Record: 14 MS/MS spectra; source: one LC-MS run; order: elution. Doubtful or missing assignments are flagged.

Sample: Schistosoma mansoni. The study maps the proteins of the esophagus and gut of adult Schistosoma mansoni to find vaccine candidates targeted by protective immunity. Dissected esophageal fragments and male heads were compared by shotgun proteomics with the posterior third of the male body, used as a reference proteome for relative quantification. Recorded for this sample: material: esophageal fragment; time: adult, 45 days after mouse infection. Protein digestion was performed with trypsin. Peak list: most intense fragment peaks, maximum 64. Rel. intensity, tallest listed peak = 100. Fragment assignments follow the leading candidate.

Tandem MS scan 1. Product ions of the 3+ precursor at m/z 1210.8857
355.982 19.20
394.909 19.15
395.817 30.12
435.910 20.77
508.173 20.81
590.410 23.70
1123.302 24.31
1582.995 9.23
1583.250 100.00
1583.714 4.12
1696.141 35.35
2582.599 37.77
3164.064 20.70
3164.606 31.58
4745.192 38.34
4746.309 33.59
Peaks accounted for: nothing assigned
Top candidate: unassigned

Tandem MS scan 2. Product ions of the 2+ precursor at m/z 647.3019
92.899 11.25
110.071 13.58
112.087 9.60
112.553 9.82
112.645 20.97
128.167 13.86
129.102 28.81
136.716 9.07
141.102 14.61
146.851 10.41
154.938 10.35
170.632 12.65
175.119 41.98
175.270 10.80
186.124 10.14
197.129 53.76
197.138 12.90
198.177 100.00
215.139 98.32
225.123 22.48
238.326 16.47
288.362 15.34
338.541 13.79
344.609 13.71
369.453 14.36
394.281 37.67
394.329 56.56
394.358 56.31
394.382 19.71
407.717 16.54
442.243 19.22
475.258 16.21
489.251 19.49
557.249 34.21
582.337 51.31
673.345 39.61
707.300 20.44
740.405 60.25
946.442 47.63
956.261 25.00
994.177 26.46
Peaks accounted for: nothing assigned
Top candidate: unidentified

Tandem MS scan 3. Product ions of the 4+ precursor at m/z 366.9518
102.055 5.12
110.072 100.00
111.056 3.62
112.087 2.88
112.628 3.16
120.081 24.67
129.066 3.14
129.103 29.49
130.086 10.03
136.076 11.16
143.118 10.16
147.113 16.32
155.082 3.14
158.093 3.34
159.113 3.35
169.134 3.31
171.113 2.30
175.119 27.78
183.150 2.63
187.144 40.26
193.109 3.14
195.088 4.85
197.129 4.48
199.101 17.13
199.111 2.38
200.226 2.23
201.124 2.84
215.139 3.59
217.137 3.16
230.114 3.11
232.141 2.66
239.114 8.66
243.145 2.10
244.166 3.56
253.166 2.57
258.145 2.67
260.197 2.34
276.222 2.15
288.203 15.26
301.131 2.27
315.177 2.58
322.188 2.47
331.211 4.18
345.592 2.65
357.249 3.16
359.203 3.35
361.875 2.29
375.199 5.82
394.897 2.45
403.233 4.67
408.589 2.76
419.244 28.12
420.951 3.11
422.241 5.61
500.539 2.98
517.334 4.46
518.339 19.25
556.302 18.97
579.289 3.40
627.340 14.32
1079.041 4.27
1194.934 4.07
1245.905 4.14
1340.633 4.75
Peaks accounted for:
110.072	H immonium
112.087	R-NH3 immonium
158.093	y(1)-NH3
175.119	y(1)
230.114	internal GAT
288.203	y(2)
322.188	internal LAH
331.211	a(3)
359.203	b(3)
419.244	y(3)
556.302	y(4)
627.340	y(5)
Top candidate: RTTHGATLAHMIR, 90%
Modifications: none | Monoisotopic mass: 1463.7780 Da | Residues the ladder does not order: R1-T3, H4-L8

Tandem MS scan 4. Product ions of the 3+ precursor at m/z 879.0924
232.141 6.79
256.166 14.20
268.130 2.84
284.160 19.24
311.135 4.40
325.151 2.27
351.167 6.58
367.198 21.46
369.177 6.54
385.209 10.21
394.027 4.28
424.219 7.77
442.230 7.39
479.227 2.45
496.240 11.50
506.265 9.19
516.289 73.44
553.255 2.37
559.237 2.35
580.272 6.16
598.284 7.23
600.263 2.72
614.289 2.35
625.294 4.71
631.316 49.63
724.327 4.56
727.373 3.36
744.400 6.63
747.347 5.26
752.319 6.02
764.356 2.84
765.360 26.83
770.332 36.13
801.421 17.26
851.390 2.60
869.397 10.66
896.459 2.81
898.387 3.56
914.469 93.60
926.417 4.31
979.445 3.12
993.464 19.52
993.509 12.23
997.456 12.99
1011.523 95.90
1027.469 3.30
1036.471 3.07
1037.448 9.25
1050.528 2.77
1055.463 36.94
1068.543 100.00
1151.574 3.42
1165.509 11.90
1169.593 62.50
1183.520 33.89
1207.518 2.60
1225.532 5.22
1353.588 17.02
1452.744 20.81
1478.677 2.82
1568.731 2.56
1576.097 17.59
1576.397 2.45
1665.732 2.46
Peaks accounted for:
506.265	y(8)++
993.509	y(8)-H2O
1011.523	y(8)
1050.528	y(9)-H2O
1068.543	y(9)
1151.574	y(20)++
Top candidate: YVASPITNM[Oxidation]LSNPYGAMYSEVRR, 35%

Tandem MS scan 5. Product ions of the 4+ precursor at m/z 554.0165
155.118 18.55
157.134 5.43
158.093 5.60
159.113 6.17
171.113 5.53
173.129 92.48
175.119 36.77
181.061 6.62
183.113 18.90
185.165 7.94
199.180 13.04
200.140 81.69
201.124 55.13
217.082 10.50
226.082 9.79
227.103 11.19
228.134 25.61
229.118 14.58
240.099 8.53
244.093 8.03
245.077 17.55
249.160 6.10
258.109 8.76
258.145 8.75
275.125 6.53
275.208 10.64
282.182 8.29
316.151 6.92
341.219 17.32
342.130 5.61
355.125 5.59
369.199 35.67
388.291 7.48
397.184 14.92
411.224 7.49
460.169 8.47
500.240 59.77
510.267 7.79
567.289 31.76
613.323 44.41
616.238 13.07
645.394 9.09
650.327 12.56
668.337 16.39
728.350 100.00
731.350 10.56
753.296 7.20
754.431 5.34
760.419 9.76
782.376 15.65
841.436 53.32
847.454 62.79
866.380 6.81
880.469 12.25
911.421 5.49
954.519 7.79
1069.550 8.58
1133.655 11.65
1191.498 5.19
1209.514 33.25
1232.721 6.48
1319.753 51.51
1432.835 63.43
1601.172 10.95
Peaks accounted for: nothing assigned
Top candidate: unassigned
Several fragments fit a peptide of similar m/z: NLLSVAYKNVVGARR/3 at m/z 553.99, with y(1) 175.119, b(2) 228.134, b(3) 341.219, y(10) 1133.655, y(11) 1232.721, y(12) 1319.753, y(13) 1432.835

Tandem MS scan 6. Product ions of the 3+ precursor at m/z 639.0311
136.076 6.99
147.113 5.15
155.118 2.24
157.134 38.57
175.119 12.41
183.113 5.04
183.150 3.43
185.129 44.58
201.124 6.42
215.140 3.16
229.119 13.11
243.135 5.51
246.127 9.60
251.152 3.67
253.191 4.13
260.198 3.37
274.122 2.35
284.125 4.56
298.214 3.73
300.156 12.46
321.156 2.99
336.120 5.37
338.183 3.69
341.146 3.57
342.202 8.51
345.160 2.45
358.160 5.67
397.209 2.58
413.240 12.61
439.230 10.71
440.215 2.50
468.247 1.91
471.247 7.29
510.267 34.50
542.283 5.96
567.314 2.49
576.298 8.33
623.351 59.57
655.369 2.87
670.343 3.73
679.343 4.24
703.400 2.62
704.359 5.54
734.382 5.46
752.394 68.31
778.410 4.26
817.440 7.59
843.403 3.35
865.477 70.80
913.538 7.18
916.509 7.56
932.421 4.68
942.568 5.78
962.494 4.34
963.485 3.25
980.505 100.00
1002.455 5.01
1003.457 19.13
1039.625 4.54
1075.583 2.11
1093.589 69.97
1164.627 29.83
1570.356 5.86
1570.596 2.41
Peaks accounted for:
175.119	y(1)
215.140	b(2)
413.240	b(4)
655.369	b(6)
Top candidate: TLPTLEAVQNLASFVRR, 40%

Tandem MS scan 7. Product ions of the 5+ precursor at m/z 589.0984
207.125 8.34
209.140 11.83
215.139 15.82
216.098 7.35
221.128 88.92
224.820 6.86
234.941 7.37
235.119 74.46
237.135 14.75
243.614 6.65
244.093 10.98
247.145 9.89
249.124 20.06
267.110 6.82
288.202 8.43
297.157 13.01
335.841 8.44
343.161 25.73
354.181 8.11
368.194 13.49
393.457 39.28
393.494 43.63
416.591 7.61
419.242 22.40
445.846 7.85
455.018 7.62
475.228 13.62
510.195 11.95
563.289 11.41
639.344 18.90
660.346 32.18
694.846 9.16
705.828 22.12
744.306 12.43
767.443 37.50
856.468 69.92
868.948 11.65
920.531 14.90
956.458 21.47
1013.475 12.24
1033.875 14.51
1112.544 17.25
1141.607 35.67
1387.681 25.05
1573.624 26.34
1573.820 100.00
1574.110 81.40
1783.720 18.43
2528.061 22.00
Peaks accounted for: nothing assigned
Top candidate: no peptide assigned

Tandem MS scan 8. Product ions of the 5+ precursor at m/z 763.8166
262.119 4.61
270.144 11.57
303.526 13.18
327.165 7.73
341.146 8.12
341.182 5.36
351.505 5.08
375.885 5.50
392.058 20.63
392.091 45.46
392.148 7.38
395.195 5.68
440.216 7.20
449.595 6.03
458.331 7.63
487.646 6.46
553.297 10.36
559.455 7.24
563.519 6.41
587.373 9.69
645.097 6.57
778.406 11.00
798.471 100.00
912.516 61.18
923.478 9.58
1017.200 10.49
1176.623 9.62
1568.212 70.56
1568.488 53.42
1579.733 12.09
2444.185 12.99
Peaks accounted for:
262.119	internal GFG
327.165	b(4)-H2O
341.146	internal PNE
440.216	internal PNEV
458.331	y(4)
553.297	internal PNEVL
587.373	y(5)
798.471	y(7)
912.516	y(8)
Top candidate: AVSSLTGGIAYLFKQNKVDHVNGFGSIVNPNEVLVK, 60%

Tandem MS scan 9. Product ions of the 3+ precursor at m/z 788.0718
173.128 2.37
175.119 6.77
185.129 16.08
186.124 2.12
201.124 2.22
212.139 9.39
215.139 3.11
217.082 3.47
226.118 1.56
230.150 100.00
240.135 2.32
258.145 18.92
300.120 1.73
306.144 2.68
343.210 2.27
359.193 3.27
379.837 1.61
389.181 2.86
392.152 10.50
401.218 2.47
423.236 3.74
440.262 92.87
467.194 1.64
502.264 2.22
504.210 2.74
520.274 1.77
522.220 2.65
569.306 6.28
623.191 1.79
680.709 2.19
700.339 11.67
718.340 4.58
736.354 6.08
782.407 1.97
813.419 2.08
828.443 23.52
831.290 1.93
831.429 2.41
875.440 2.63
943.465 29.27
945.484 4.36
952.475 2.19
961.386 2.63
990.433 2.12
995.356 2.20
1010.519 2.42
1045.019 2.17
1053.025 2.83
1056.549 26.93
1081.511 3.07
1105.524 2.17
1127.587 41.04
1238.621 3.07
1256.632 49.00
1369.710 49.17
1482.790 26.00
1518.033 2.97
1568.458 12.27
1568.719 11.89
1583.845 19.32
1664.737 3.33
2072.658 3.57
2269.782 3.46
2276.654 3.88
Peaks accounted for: nothing assigned
Top candidate: unknown

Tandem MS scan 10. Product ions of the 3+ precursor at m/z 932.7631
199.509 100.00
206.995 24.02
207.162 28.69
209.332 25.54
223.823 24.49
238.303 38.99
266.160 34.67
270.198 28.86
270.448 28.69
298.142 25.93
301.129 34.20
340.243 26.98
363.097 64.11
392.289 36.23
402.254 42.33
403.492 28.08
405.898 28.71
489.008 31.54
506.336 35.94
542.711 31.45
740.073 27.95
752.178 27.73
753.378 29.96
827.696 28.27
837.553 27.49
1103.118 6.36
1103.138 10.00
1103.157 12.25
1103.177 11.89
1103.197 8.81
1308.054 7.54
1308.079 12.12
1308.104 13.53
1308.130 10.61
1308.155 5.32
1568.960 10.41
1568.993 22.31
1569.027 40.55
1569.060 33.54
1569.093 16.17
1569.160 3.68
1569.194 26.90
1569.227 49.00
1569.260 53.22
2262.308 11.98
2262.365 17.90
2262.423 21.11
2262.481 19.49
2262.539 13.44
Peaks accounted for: nothing assigned
Top candidate: none found

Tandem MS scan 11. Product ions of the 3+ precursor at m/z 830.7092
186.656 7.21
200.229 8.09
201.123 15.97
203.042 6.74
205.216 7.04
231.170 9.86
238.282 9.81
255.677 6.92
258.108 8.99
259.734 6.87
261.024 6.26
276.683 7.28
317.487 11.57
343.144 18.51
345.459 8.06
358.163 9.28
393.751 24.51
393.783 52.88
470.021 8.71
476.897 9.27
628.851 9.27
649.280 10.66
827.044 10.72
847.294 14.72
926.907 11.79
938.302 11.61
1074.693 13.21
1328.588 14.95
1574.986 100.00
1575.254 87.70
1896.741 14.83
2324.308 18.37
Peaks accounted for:
201.123	a(2)
231.170	y(2)
358.163	b(3)
649.280	b(5)
Top candidate: DIEQYYSTQIDEMPMNVSDLV, 60%

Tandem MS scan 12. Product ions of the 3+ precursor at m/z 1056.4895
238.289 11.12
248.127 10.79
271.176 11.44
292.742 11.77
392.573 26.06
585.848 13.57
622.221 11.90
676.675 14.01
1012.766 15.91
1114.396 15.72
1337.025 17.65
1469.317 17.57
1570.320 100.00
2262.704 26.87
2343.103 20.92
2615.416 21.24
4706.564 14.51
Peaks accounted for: nothing assigned
Top candidate: no reliable match

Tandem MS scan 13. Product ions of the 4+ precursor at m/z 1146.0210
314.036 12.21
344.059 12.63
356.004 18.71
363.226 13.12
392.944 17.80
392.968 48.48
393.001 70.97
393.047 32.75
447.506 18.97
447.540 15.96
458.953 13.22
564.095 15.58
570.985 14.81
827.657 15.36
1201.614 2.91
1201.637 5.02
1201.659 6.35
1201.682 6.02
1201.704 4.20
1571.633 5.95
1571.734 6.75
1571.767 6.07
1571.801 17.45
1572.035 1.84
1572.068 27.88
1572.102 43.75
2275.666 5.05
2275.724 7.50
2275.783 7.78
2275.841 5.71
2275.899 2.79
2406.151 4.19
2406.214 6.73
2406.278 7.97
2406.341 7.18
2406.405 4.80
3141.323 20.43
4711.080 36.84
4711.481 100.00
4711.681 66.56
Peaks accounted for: nothing assigned
Top candidate: no reliable match

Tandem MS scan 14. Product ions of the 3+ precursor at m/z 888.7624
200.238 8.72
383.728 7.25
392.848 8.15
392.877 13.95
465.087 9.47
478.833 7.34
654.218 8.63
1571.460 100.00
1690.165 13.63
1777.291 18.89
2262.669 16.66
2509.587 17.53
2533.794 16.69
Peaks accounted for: nothing assigned
Top candidate: unidentified